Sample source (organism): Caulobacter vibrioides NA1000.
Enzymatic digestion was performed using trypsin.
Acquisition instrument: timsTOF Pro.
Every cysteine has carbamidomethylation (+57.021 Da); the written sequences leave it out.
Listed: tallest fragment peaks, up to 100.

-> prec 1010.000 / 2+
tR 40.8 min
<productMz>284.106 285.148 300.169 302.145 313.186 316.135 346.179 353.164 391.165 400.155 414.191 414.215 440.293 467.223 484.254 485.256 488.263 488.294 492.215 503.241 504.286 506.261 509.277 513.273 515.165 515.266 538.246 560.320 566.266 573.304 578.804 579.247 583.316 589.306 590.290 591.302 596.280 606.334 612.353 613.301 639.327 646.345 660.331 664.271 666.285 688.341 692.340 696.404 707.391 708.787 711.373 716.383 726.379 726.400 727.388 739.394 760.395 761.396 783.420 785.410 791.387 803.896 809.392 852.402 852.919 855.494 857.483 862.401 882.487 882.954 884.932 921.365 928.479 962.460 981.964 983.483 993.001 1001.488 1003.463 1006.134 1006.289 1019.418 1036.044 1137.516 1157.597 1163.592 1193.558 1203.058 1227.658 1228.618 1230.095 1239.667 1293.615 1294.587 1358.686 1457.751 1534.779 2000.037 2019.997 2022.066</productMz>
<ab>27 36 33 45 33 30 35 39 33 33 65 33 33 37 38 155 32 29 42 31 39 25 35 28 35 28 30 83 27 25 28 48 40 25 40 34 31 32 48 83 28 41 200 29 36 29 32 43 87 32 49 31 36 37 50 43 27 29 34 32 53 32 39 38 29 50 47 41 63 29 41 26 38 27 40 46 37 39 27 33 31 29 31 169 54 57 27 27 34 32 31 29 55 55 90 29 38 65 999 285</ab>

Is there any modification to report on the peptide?
No.

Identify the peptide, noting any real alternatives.
IWNAQLGVEDDAFTLNGR
Match probability: 99%

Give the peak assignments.
1137.516 is y10; 485.256 is b4; 707.391 is y6; 560.320 is y5; 613.301 is b5; 882.487 is b8; 1293.615 is y12; 1294.587 is b12-H2O; 1001.488 is precursor-NH3(2+); 1534.779 is y14; 726.400 is b6; 346.179 is y3; 783.420 is b7; 414.215 is b3; 300.169 is b2; 596.280 is b5-NH3; 761.396 is y7-NH3